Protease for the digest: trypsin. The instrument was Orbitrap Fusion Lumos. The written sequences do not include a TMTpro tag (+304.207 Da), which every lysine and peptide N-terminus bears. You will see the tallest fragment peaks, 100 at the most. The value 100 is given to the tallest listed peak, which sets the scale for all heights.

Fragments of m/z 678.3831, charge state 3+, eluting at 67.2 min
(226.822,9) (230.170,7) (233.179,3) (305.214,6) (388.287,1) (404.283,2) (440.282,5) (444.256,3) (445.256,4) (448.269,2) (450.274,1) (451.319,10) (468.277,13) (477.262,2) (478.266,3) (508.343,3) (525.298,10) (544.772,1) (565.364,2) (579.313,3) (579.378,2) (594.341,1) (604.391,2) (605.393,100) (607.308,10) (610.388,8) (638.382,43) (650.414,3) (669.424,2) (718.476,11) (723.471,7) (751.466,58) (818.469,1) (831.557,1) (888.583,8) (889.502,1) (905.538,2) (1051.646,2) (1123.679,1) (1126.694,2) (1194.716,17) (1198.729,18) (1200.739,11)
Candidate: VVNSNAM[Oxidation]SFLAQK
Estimated confidence: 0.90
PTMs: oxidation on M7; Formula: C77[13C]14H151N19[15N]4O26S; Calculated monoisotopic mass: 2032.1272 Da; Precursor mass error: +0.1 ppm; Share of listed intensity explained: 6%; Bonds covered: 6 of 12; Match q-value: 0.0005; Precursor neutral mass: 2032.127 Da; Residues the ladder does not order: V2-N5, M7-L10
Peak annotations:
451.32,y1
579.38,y2
650.41,y3
404.28,b1
818.47,b5
889.50,b6
305.21,cleaved tag
Apparently also in the isolation window: YGLIPGK, charge 2, m/z 678.43; its peaks: y2 508.34, b2 525.30, y3 605.39, b3 638.38, y4 718.48, b4 751.47, y5 831.56, y6 888.58, b6 905.54